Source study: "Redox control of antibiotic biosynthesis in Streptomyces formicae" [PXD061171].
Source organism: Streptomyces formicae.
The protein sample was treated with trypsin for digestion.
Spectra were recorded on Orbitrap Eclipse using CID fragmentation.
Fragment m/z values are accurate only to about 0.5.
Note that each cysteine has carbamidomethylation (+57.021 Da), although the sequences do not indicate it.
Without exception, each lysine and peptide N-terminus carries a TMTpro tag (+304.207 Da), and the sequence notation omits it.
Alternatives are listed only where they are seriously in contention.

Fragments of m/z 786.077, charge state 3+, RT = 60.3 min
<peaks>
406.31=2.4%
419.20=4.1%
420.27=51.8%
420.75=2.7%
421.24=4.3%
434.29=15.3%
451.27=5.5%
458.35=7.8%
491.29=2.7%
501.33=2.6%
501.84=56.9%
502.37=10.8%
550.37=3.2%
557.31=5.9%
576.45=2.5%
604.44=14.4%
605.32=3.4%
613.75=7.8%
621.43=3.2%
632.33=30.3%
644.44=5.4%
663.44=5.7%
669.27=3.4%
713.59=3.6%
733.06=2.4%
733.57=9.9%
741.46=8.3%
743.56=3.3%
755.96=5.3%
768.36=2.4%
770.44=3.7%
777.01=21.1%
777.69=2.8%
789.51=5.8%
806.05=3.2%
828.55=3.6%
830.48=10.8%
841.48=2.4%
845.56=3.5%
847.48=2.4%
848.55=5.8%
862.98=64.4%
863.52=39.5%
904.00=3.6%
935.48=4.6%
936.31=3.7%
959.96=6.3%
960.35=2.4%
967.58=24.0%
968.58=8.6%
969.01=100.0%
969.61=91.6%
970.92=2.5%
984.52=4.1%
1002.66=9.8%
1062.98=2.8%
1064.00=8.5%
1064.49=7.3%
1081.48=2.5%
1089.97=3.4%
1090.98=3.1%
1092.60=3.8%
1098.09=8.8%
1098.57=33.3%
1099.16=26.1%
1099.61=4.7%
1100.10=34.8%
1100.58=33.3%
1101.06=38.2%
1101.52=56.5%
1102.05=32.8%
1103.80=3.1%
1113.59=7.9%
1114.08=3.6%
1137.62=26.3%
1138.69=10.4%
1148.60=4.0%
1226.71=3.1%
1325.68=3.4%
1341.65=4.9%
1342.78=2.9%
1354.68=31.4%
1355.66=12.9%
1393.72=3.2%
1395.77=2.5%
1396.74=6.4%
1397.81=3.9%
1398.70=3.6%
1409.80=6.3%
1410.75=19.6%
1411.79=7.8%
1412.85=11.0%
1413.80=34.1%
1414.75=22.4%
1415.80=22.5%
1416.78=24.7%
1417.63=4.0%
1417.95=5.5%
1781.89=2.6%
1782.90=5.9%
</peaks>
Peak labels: 451.27: y1+ +K; 550.37: y2+ +V; 621.43: y3+ +A; 789.51: y5+ +PA; 1002.66: y7+ +GR; 501.84: y7++; 806.05: y12++; 862.98: y14++ +GG; 969.01: y16++ +PD; 420.27: b1+ +D; 632.33: b3+ +PD; 1354.68: b10+; 904.00: b15++; 434.29: y1-NH3+; 604.44: a3+ or y3-NH3+; 1355.66: b10+ 13C
Likeliest peptide: DPDGGWSGYDGRPAAVK (99%)
Formula: C92[13C]14H160N24[15N]4O32 | Theoretical neutral mass: 2355.2105 Da | Intensity explained: 31% | Measured neutral mass: 2355.209 Da | Order not shown by the fragments: P2-D3, W6-D10, G11-R12, P13-A14